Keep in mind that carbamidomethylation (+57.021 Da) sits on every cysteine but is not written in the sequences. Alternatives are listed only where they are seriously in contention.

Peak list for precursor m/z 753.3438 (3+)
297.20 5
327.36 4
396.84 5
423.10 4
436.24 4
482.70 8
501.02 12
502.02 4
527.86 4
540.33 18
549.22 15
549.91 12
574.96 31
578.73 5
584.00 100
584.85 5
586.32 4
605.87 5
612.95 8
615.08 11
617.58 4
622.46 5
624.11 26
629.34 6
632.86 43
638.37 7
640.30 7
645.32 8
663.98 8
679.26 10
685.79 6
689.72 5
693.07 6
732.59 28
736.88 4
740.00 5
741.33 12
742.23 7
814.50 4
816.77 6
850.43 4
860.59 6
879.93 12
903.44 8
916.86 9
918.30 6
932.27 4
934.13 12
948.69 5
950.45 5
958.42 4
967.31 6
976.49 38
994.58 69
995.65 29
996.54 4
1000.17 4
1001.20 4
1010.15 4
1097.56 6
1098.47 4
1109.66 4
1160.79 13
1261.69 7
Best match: AAALTHQSTLPS[+79.9663]PSGGSSDHTR
Estimated confidence: 0.90
Runners-up: none
Formula: C89H145N30O37P | Intensity explained: 50% | Backbone bonds with an ion: 6 of 21 | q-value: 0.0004 | Measured neutral mass: 2257.010 Da
Peaks accounted for: y5 = 615.08 | y9 = 903.44 | y10^2 = 501.02 | y12^2 = 632.86 | y14^2 = 740.00 | b4 = 327.36 | b10 = 994.58 | y13-H3PO4^2 = 640.30 | b10-H2O = 976.49 | y12-H3PO4^2 or y11^2 = 584.00 | y12-H2O^2 or y12-NH3^2 = 624.11 | y7-H2O or b15-H2O^2 = 741.33 | b10 13C = 995.65

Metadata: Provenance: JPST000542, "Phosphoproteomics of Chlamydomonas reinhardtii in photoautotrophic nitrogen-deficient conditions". The study asks which phosphorylation events depend on the kinase TAR1 in Chlamydomonas reinhardtii under photoautotrophic nitrogen-deficient conditions with air containing 5% CO2. Wild type, the tar1-1 mutant and a third line (C1, probably a complemented line) were sampled at 0, 0.5 and 6 h, with four replicates each, for phosphoproteomics. The sample: organism: Chlamydomonas reinhardtii; material: cells; medium: photoautotrophic, nitrogen-deficient, air with 5% CO2. Digested with trypsin. The data come from LTQ Orbitrap. Fragment masses are of low resolution, good to about 0.5 m/z.